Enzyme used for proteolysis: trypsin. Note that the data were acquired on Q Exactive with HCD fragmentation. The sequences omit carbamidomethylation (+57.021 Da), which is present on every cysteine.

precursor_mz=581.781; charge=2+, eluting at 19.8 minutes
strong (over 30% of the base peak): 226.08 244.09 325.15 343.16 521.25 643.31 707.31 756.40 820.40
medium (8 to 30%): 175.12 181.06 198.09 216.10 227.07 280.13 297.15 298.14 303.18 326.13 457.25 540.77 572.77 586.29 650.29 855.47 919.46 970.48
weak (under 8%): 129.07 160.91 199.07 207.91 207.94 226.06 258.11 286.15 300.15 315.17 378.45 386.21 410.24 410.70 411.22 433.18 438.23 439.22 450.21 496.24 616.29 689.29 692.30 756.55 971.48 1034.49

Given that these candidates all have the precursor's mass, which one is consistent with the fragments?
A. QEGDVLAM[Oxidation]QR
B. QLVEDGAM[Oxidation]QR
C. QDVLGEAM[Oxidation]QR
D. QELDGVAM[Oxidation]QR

Choose C, QDVLGEAM[Oxidation]QR. Ion types: b and y; matched: 6 for A, 5 for B, 12 for C and 6 for D.

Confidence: 99%
Assigned peaks:
ion	m/z
y1	175.12
a2	216.10
b2-H2O	226.08
b2-NH3	227.07
b2	244.09
internal GEA	258.11
y2-NH3	286.15
internal LGE	300.15
y2	303.18
a3	315.17
b3-H2O	325.15
b3-NH3	326.13
b3	343.16
y3-CH4SO	386.21
y7++	410.70
y3-NH3	433.18
b4-H2O	438.23
b4-NH3	439.22
y3	450.21
y4-CH4SO	457.25
b5-NH3	496.24
y4	521.25
precursor-H2O++	572.77
y5-CH4SO	586.29
y6-CH4SO	643.31
y5	650.29
y6	707.31
y7-CH4SO	756.40
y7	820.40
y8-CH4SO	855.47
y8	919.46
y9	1034.49